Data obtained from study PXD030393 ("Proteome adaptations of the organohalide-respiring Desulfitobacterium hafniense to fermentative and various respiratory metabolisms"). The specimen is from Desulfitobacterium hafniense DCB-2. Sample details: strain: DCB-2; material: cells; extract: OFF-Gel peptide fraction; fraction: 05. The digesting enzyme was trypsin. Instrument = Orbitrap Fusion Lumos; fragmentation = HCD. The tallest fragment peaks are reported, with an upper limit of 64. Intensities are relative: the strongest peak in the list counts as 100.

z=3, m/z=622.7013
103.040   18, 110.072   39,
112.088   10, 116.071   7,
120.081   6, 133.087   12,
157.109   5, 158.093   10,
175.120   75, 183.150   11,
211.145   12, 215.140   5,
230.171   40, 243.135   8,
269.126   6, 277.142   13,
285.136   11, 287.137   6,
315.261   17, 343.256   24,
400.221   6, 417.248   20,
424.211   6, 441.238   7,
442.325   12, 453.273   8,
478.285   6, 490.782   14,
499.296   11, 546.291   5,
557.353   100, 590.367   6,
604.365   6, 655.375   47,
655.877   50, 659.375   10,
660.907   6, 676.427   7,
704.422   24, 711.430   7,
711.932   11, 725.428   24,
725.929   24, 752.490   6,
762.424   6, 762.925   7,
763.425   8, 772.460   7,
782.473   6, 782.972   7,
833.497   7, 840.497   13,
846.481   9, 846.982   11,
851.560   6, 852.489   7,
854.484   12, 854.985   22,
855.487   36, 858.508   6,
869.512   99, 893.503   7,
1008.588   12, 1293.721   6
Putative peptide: [TMT6plex]-IVDFHRPLLELER - 0.99
PTMs: a TMT 6/10/11-plex tag on the N-terminus; Error: +5.1 ppm; Explained intensity: 77%; Protein: Ferric uptake regulator, Fur family (Dhaf_4078, B8FT71); Species: Desulfitobacterium hafniense
Explained peaks:
H immonium	110.072
R-NH3 immonium	112.088
F immonium	120.081
y1-H2O	157.109
y1-NH3	158.093
y1	175.120
internal PL-CO	183.150
internal PL	211.145
internal LE-CO	215.140
whole tag	230.171
internal LE	243.135
internal FH	285.136
y2-NH3	287.137
a1	315.261
b1	343.256
y3-NH3	400.221
y3	417.248
internal FHR	441.238
b2	442.325
internal PLLE	453.273
b6-NH3++	490.782
b6++	499.296
y4	546.291
b3	557.353
b8++	604.365
y10++	655.375
y10++ M+1	655.877
y5	659.375
b9++	660.907
a4	676.427
b4	704.422
b10++	725.428
b10++ M+1	725.929
y12++	762.424
y12++ M+1	762.925
y12++ M+2	763.425
y6	772.460
y7-NH3	852.489
y7	869.512
y8-NH3	1008.588